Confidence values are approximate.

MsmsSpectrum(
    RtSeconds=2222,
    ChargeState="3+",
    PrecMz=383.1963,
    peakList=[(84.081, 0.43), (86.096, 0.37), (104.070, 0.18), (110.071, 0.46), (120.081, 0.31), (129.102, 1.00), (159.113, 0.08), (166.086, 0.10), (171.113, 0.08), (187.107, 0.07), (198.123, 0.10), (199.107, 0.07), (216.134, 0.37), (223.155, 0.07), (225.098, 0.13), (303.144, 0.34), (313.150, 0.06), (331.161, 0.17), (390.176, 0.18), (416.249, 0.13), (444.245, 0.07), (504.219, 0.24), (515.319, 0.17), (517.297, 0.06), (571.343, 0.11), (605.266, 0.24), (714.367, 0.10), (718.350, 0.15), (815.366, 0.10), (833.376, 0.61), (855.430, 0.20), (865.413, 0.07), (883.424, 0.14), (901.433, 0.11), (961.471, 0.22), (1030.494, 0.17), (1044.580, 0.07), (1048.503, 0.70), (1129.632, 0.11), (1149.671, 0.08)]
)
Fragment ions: 84.081 -> imm(K-NH3), 86.096 -> imm(L/I), 110.071 -> imm(H), 120.081 -> imm(F), 159.113 -> a2+, 166.086 -> y1+, 187.107 -> b2+, 198.123 -> int. SK-H2O, 216.134 -> int. SK, 225.098 -> int. SH, 303.144 -> y2+, 313.150 -> int. SKD-H2O, 331.161 -> int. SKD, 390.176 -> y3+, 444.245 -> int. SKDL, 504.219 -> y4+, 605.266 -> y5+, 718.350 -> y6+, 815.366 -> y7-H2O+, 833.376 -> y7+, 961.471 -> y8+, 1030.494 -> y9-H2O+, 1048.503 -> y9+
Ranking:
1) VSKDLTNSHF [99%]
Mods: none; Matched intensity: 67%; Backbone bonds with an ion: 9 of 9; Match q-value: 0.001; Source protein: Ribosomal RNA-processing protein 8 (RRP8, O43159); Taxon: Homo sapiens; Precursor neutral mass: 1146.567 Da; Residues the ladder does not order: none

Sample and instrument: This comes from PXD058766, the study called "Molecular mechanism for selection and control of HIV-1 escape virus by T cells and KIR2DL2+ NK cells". Species listed for the study: Homo sapiens and Human immunodeficiency virus 1. Conditions of this sample: strain: CD4.221-C*12:02; material: B lymphoblastoid cells; treatment: HIV-1 NL4-3 infection; genotype: virus wild type; time: 3 days post infection; extract: HLA class I peptides (W6/32 immunoprecipitation); fraction: odd fraction pool. Digestion protocol: none (no protease). MS instrument: Q Exactive HF.